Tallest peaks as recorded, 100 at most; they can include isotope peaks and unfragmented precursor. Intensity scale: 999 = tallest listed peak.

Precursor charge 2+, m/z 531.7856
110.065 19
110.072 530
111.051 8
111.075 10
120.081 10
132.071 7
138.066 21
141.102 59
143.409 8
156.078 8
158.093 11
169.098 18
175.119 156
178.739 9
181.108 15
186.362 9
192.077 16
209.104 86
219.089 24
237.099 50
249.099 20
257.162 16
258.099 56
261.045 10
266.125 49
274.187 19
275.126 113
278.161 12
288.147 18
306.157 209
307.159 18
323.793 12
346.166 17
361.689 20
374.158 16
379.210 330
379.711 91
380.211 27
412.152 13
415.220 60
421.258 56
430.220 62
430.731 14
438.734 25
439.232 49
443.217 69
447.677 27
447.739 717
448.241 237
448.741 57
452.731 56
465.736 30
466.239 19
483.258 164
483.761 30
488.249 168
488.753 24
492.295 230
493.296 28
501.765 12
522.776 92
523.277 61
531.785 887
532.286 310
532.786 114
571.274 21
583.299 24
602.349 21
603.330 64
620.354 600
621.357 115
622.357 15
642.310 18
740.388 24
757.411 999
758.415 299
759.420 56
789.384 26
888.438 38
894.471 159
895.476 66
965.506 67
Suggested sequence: PAHHQAFVR
ID confidence: confident
Modifications: none
Intensity explained: 89%
Bonds covered: 8 of 8
Source protein: Hyaluronidase-3 (HYAL3, O43820)
Taxon: Homo sapiens
Observed mass: 1061.557 Da
Interpreted peaks:
- imm. H, 110.072
- imm. H M+1, 111.075
- imm. F, 120.081
- a2, 141.102
- y1-NH3, 158.093
- b2, 169.098
- y1, 175.119
- int AH-CO, 181.108
- int AH, 209.104
- y2-NH3, 257.162
- int HQ, 266.125
- y2, 274.187
- int HH, 275.126
- a3, 278.161
- b3-H2O, 288.147
- b3, 306.157
- b3 M+1, 307.159
- int AHH, 346.166
- y6^2, 379.210
- y6^2 M+1, 379.711
- y6^2 M+2, 380.211
- a4, 415.220
- y3, 421.258
- b4, 443.217
- y7^2, 447.739
- y7^2 M+1, 448.241
- y7^2 M+2, 448.741
- y8^2, 483.258
- y8^2 M+1, 483.761
- y4, 492.295
- y4 M+1, 493.296
- precursor-H2O^2, 522.776
- precursor-H2O^2 M+1, 523.277
- precursor^2, 531.785
- precursor^2 M+1, 532.286
- precursor^2 M+2, 532.786
- b5, 571.274
- y5-NH3, 603.330
- y5, 620.354
- y5 M+1, 621.357
- y5 M+2, 622.357
- b6, 642.310
- y6-NH3, 740.388
- y6, 757.411
- y6 M+1, 758.415
- y6 M+2, 759.420
- b7, 789.384
- y7, 894.471
- y7 M+1, 895.476
- y8, 965.506

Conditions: Sample from Homo sapiens. The data were collected using HCD fragmentation.